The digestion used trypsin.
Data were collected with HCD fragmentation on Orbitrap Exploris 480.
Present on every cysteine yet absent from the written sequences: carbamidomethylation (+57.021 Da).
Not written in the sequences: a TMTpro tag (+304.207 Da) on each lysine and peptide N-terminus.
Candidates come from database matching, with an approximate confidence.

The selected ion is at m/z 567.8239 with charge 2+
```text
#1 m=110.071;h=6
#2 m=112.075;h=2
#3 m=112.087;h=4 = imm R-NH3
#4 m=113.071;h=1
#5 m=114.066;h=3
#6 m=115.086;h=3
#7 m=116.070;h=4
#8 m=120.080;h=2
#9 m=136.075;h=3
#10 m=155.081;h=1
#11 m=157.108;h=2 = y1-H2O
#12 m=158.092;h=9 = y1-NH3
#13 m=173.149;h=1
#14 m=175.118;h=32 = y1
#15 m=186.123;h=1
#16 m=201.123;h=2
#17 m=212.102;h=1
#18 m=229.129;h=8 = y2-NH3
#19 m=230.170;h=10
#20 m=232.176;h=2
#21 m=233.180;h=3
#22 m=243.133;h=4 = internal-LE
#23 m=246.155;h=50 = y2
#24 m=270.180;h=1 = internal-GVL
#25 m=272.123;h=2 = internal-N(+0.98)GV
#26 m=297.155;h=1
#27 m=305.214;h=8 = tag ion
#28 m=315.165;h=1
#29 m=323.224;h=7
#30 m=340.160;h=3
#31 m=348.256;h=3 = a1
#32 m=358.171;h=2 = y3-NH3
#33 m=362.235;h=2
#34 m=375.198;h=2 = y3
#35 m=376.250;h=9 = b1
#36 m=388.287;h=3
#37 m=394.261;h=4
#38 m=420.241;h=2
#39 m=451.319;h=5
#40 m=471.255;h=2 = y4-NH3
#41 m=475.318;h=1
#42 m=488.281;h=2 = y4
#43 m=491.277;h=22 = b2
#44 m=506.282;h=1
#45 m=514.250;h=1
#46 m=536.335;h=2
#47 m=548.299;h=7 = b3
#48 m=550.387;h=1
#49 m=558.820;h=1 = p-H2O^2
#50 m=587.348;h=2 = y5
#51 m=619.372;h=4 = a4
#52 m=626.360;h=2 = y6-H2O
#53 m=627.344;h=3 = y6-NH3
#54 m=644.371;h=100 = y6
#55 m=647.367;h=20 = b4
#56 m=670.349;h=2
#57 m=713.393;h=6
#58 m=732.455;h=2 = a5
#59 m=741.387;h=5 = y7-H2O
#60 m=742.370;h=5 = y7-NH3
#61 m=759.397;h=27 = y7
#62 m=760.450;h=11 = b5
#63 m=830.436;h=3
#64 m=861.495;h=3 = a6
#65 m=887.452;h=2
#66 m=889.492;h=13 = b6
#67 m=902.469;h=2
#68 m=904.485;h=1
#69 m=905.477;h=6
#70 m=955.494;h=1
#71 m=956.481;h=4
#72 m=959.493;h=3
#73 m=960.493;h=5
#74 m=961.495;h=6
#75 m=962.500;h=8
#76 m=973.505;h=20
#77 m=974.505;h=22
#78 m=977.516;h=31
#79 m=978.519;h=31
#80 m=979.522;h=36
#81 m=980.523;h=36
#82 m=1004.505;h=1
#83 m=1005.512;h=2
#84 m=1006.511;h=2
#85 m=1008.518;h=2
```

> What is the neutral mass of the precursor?
The value is 1133.633 Da, the product of (m/z − 1.00728) and 2.

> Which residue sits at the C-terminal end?
Arginine (R).

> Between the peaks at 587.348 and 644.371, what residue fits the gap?
The peaks are 57.023 apart, matching glycine (G) with residue mass 57.021.

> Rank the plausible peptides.
* AN(+0.98)GVLEAR (0.99)

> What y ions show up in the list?
y1, y2, y3, y4, y5, y6 and y7.

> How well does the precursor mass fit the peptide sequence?
Using the theoretical m/z of 567.8255, one obtains an error of -2.9 ppm.

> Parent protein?
Choline transporter-like protein 2 (SLC44A2, Q8IWA5), residues 211 to 218.

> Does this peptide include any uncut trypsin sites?
None.